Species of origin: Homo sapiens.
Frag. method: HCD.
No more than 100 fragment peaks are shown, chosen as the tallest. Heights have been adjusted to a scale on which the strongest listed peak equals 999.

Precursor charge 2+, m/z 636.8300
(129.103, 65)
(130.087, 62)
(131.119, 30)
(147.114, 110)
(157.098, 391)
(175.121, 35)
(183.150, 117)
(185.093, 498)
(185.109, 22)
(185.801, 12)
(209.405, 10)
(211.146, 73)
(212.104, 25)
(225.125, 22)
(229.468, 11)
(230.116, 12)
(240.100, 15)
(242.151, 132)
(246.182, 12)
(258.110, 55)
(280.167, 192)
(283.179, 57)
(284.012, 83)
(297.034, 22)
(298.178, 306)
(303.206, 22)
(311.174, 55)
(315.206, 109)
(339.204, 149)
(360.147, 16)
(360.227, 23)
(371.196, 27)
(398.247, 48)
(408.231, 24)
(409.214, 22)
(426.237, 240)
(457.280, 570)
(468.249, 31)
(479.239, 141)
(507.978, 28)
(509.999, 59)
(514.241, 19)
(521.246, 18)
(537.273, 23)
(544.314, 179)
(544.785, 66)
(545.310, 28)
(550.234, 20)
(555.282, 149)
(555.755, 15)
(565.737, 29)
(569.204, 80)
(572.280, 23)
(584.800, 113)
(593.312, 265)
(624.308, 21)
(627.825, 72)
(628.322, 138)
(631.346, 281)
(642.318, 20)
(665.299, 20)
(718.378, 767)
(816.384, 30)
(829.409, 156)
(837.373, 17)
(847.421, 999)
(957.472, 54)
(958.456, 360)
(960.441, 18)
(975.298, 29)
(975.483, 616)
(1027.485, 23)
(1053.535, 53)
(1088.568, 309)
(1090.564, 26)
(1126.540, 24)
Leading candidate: SPLQESSSPGGVK (secure, 99%)
Chemical formula: C53H89N15O21
Calculated monoisotopic mass: 1271.6357 Da
Precursor mass error: +7.6 ppm
Protein match: Myosin light chain kinase 3 (MYLK3, Q32MK0)
Location: 401-413
Taxon: Homo sapiens
Measured neutral mass: 1271.645 Da
Annotation: {"129.10": "y1-H2O", "130.09": "y1-NH3", "147.11": "y1", "157.10": "a2", "183.15": "internal PL-CO", "185.09": "b2", "211.15": "internal PL", "212.10": "internal PGG", "230.12": "internal QE-CO", "240.10": "internal QE-H2O", "242.15": "internal LQ", "246.18": "y2", "258.11": "internal QE", "280.17": "b3-H2O", "298.18": "b3", "303.21": "y3", "311.17": "internal PGGV", "339.20": "internal PLQ", "360.23": "y4", "371.20": "internal LQE", "408.23": "b4-H2O", "409.21": "b4-NH3", "426.24": "b4", "457.28": "y5", "468.25": "internal PLQE", "479.24": "y10-H2O(2+)", "537.27": "b5-H2O", "544.31": "y6", "544.79": "y11(2+)", "555.28": "b5", "584.80": "y12-NH3(2+)", "593.31": "y12(2+)", "624.31": "b6-H2O", "627.83": "p-H2O(2+)", "628.32": "p-NH3(2+)", "631.35": "y7", "642.32": "b6", "718.38": "y8", "816.38": "b8", "829.41": "y9-H2O", "847.42": "y9", "957.47": "y10-H2O", "958.46": "y10-NH3", "975.48": "y10", "1027.49": "b11", "1088.57": "y11", "1126.54": "b12"}